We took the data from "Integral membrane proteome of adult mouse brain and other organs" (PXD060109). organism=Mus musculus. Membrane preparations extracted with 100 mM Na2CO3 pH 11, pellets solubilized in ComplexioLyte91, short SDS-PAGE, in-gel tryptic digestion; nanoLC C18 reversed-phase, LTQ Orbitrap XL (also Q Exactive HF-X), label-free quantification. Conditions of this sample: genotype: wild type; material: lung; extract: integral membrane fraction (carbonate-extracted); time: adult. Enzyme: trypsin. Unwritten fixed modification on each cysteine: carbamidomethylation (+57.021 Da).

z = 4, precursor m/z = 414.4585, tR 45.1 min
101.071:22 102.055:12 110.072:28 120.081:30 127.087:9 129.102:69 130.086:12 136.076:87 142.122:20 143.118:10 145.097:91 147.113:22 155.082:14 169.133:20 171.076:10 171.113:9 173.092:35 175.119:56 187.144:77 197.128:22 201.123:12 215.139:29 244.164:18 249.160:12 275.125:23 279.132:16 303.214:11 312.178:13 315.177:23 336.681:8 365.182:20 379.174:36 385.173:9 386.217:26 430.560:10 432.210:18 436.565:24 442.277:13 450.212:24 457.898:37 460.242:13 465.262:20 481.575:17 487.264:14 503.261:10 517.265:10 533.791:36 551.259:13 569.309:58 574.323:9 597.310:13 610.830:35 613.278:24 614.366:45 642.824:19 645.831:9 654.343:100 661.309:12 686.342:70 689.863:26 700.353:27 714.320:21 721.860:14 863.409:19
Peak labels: 175.119: y1 | 379.174: y3 | 450.212: y4 | 551.259: y5 | 275.125: b2 | 700.353: b6 | 863.409: b7 | 432.210: b7 2+ | 517.265: b9 2+ | 315.177: y3-CH4SO | 386.217: y4-CH4SO | 487.264: y5-CH4SO | 661.309: y7-H2O | 385.173: b3-H2O | 101.071: immonium Q | 110.072: immonium H | 136.076: immonium Y
Peptide matches:
* HHQTPVYLGATAGM(+15.99)R	high, 99%
Modifications: oxidation on M14
Chemical formula: C71H111N23O21S
Mass error: +0.2 ppm
Explained intensity: 27%
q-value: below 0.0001
Source protein: Ectonucleoside triphosphate diphosphohydrolase 1 (Entpd1, P55772)
Location: 121-135
Neutral mass: 1653.805 Da
Order not fixed by the main ion series: Q3-V6, L8-G9, G13-M14